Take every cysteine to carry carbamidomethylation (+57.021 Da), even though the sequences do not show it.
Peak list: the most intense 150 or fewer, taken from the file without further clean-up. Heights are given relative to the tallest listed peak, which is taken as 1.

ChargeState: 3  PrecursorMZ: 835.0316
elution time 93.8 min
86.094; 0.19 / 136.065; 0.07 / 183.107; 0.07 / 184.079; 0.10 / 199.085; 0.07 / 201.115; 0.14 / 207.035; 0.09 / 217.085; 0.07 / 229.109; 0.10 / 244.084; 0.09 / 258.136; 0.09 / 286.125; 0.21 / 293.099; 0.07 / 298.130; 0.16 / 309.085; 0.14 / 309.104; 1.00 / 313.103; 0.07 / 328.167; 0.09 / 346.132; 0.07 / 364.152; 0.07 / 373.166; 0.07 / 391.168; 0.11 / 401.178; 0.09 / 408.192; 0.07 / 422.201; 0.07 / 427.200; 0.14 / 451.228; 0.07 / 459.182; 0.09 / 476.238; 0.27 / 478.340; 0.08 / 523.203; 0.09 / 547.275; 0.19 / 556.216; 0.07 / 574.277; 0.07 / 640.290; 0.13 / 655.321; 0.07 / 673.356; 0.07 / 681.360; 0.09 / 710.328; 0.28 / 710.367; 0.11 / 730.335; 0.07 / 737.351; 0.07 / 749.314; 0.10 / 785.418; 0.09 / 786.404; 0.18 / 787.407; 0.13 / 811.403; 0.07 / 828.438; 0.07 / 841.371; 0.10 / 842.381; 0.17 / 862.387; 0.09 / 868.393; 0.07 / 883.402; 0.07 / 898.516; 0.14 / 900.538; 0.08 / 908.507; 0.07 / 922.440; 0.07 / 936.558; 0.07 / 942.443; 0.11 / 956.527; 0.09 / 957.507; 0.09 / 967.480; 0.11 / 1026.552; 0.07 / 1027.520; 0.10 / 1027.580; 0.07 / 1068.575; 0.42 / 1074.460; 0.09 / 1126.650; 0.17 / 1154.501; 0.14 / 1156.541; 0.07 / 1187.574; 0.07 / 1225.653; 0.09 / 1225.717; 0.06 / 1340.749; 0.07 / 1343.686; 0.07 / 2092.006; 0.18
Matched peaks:
| m/z | ion |
|---|---|
| 86.094 | L/I immonium |
| 373.166 | b4 |
| 476.238 | y5 |
| 547.275 | y6 |
| 710.328 | y7 |
| 841.371 | y8 |
| 862.387 | b9 |
| 942.443 | y9 |
| 1154.501 | b11 |
Hits:
  SGIDVFGDAYEYLMTMYASNAGK - strong
Chemical formula: C111H163N25O37S2
Theoretical neutral mass: 2502.1083 Da
Error: -14.1 ppm
Matched intensity: 16%
Bonds covered: 8 of 22
Neutral mass: 2502.073 Da

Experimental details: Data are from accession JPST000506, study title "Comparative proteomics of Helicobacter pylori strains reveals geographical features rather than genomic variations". Sample details: organism: Helicobacter pylori. Protease used: trypsin.